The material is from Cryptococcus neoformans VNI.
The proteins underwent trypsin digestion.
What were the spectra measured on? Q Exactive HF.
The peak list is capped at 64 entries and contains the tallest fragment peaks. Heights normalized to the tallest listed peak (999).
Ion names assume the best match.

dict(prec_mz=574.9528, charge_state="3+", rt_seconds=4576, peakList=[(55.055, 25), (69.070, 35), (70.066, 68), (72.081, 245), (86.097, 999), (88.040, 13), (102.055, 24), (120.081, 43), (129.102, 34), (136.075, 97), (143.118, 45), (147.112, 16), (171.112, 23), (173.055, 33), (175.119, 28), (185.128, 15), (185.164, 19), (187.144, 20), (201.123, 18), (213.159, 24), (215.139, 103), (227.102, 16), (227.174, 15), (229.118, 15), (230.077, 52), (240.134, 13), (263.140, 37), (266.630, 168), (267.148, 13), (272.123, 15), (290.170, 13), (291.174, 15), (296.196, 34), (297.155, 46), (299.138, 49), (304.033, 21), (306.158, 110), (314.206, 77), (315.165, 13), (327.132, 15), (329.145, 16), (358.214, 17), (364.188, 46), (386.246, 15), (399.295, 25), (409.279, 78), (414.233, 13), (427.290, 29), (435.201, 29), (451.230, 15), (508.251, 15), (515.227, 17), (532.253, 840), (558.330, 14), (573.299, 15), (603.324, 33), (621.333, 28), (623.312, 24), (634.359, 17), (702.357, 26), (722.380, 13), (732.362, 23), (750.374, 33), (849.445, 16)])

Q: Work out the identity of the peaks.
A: 175.119 y1; 306.158 y2; 435.201 y3; 532.253 y4; 266.630 y4(2+); 702.357 y6; 451.230 b4; 508.251 b5; 621.333 b6; 750.374 b7; 849.445 b8; 515.227 y4-17; 603.324 b6-18; 732.362 b7-18; 102.055 a1; 215.139 a2; 722.380 a7; 143.118 internal-GI-28; 171.112 internal-GI; 173.055 internal-GD; 185.128 internal-IA; 201.123 internal-EV-28; 227.102 internal-PE; 229.118 internal-EV; 230.077 internal-GDG; 272.123 internal-VGD; 329.145 internal-VGDG; 70.066 Imm-P; 72.081 Imm-V; 86.097 Imm-L/I; 88.040 Imm-D

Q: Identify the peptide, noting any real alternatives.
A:
- EIAHGIEVGDGIPEMR 0.99

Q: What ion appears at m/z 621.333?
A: m/z 621.333 is due to b6, that is, the first 6 residues (EIAHGI), charge 1+.